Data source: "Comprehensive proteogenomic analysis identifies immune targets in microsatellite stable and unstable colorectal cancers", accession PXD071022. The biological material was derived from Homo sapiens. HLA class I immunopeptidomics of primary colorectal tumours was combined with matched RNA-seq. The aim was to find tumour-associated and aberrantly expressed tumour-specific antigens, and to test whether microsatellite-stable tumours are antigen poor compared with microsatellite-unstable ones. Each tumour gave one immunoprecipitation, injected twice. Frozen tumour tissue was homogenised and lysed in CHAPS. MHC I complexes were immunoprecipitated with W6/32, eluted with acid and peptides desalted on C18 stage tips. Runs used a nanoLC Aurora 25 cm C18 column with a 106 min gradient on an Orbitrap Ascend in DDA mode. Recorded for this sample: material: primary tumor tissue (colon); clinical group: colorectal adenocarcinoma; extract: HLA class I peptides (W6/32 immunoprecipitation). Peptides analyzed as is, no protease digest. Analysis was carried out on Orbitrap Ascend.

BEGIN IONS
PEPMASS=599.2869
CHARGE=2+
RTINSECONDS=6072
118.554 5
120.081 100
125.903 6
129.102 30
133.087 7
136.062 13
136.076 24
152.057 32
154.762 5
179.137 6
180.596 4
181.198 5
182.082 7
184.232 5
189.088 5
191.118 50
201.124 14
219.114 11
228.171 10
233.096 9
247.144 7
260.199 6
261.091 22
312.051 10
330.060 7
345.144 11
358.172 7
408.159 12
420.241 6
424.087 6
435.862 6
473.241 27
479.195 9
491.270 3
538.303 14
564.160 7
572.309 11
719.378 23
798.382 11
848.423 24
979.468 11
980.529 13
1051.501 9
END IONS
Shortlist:
- FAMEFVKYY, 99%
Calculated mass: 1196.5576 Da | Precursor mass error: +1.4 ppm | Intensity explained: 62% | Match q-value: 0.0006 | Protein match: E3 ubiquitin-protein ligase UBR1 (UBR1, Q8IWV7) | Residues: 388-396 | Neutral mass: 1196.559 Da | Order not shown by the fragments: F1-A2
Fragment matches: 120.081 is imm. F, 136.076 is imm. Y, 182.082 is y1, 191.118 is a2, 219.114 is b2, 228.171 is internal VK, 233.096 is internal ME-CO, 247.144 is internal FV, 261.091 is internal ME, 345.144 is y2, 408.159 is internal MEF, 473.241 is y3, 479.195 is b4, 538.303 is internal FVKY, 572.309 is y4, 719.378 is y5, 848.423 is y6, 979.468 is y7